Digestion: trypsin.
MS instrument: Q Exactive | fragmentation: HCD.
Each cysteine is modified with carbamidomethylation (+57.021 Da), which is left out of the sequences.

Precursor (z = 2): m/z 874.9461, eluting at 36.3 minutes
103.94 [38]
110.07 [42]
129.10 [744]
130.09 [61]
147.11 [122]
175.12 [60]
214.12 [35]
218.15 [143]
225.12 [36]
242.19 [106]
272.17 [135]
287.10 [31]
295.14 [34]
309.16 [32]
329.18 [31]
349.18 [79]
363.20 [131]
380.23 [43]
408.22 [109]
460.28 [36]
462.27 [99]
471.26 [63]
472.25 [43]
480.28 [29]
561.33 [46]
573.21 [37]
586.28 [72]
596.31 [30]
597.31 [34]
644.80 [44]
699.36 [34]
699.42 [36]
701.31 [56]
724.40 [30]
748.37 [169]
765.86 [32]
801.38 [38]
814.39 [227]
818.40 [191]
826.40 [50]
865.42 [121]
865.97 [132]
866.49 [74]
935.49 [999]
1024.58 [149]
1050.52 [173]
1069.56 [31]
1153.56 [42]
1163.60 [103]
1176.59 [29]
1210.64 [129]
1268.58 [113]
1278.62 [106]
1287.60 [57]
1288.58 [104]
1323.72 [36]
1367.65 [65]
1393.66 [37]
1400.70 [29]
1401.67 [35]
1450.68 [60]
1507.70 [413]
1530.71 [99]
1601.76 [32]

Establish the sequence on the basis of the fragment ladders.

A neutral mass of 1747.878 Da follows from the precursor at m/z 874.9461 with charge 2+.

y series read C-terminus first; origin at water plus a proton (19.018):
y1 175.12: +156.10 = R
y3 349.18: +174.06 = a mass that would fit S + S
y4 462.27: +113.09 = L/I
y5 561.33: +99.06 = V
y6 724.40: +163.07 = Y
y8 935.49: +211.09 = a gap that fits N + P (order open)
y9 1050.52: +115.03 = D
y10 1163.60: +113.08 = L/I
y11 1278.62: +115.02 = D
y12 1393.66: +115.04 = D
y13 1450.68: +57.02 = G
y14 1507.70: +57.02 = G
From the last y ion to the intact peptide (MH+): 241.18 = a gap that fits K + L/I (order open)

b ions read from the N-terminal end; the starting point is a proton (1.007):
b2 242.19: +241.18 = a gap that fits K + L/I (order open)
b ion 471.26: +229.07 = a gap that fits D + N (order open)
b ion 586.28: +115.02 = D
b ion 699.36: +113.08 = L/I
b ion 814.39: +115.03 = D
b ion 1400.70: +586.31 = residues not identified by this step
From the final b ion to the whole peptide (MH+ minus water): 330.17 = residues not identified by this step

Partial sequence: <gap 241.18>GGDDLD<gap 211.09>YVL<gap 174.06>R. L stands for leucine or isoleucine, which have the same mass.

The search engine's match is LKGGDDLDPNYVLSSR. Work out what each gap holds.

The gap of 241.18 is LK, calculated 241.179.
The gap of 211.09 is PN, calculated 211.096.
The gap of 174.06 is SS, calculated 174.064.
Calculated mass 1747.874 Da; observed 1747.878 Da.

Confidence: confident
Labelled peaks: 175.12 -> y1+, 242.19 -> b2+, 349.18 -> y3+, 462.27 -> y4+, 471.26 -> b5+, 561.33 -> y5+, 586.28 -> b6+, 699.36 -> b7+, 724.40 -> y6+, 814.39 -> b8+, 818.40 -> y15++, 935.49 -> y8+, 1050.52 -> y9+, 1163.60 -> y10+, 1278.62 -> y11+, 1393.66 -> y12+, 1400.70 -> b13+, 1450.68 -> y13+, 1507.70 -> y14+